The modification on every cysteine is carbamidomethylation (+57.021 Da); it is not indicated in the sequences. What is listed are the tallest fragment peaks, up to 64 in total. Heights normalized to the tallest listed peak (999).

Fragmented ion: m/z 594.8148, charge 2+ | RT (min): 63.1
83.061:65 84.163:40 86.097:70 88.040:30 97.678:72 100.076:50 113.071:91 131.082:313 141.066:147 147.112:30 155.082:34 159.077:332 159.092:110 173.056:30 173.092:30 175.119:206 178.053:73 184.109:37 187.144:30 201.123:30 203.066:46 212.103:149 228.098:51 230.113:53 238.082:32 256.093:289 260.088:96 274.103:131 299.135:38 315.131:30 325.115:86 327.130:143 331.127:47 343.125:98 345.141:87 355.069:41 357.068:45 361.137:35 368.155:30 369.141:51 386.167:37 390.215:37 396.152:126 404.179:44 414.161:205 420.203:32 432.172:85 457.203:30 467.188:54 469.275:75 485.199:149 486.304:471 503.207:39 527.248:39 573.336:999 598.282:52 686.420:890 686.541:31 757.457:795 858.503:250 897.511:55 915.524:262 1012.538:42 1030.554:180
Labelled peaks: 175.119 is y1 +R | 486.304 is y4 +PTL | 573.336 is y5 +S | 686.420 is y6 +L | 757.457 is y7 +A | 858.503 is y8 +T | 915.524 is y9 +G | 1030.554 is y10 +D | 159.077 is b2 +AS | 274.103 is b3 +D | 331.127 is b4 +G | 432.172 is b5 +T | 503.207 is b6 +A | 469.275 is y4-17 | 897.511 is y9-18 | 1012.538 is y10-18 | 141.066 is b2-18 | 256.093 is b3-18 | 414.161 is b5-18 | 485.199 is b6-18 | 598.282 is b7-18 | 131.082 is a2 | 404.179 is a5 | 155.082 is int TA-18 | 173.056 is int DG | 173.092 is int TA | 201.123 is int LS | 203.066 is int SD | 212.103 is int GTA-18 | 230.113 is int GTA | 260.088 is int SDG | 345.141 is int DGTA | 361.137 is int SDGT | 86.097 is imm L/I | 88.040 is imm D
Best match: ASDGTALSPTLR - near certain, 99%
Monoisotopic mass: 1187.6146 Da
Mass error: +0.4 ppm
Matched intensity: 81%
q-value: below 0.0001
Protein: tRNA/rRNA methyltransferase SpoU type domain-containing protein (LtaPh_2418100, A0A640KIY7)
Protein's organism: Leishmania tarentolae

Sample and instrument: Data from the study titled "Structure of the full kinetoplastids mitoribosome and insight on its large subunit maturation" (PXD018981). Species in the dataset: Leishmania tarentolae and Trypanosoma cruzi cruzi. The proteins had been digested by trypsin. Mass spectrometer Q Exactive, fragmentation HCD.